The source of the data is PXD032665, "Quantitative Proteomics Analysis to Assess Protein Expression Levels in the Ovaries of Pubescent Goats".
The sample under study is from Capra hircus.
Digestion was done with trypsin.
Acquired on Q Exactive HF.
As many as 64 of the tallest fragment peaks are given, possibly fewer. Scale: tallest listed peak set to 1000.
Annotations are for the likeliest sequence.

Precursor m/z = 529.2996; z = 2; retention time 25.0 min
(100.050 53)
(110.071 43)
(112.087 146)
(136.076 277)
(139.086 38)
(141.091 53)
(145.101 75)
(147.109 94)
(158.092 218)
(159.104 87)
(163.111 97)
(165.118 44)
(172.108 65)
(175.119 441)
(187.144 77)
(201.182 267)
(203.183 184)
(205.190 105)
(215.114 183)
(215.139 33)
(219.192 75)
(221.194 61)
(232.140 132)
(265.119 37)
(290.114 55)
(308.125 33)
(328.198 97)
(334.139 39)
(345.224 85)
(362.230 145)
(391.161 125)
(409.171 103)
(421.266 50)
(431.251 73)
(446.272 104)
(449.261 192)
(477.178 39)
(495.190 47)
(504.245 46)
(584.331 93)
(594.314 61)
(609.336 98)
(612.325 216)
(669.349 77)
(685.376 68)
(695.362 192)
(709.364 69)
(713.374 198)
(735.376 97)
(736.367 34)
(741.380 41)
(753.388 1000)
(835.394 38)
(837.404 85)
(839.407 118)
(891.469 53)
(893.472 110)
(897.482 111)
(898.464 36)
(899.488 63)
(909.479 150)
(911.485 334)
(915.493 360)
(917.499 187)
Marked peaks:
y1+ +R 175.12
y2+ +G 232.14
y3+ +I 345.22
y4+ +T 446.27
y5+ +Y 609.34
b1+ +[iTRAQ8plex]-G 362.23
b2+ +S 449.26
b3+ +Y 612.33
b4+ +T 713.37
y1-NH3+ 158.09
y2-NH3+ 215.11
y3-NH3+ 328.20
b2-H2O+ 431.25
b3-H2O+ 594.31
b4-H2O+ 695.36
a3+ 584.33
imm R-NH3 112.09
imm Y 136.08
Shortlist: {"[iTRAQ8plex]-GSYTIGR": "99%"}
Theoretical neutral mass: 1056.5871 Da; Bond coverage: 6 of 6; Order taken from the database: none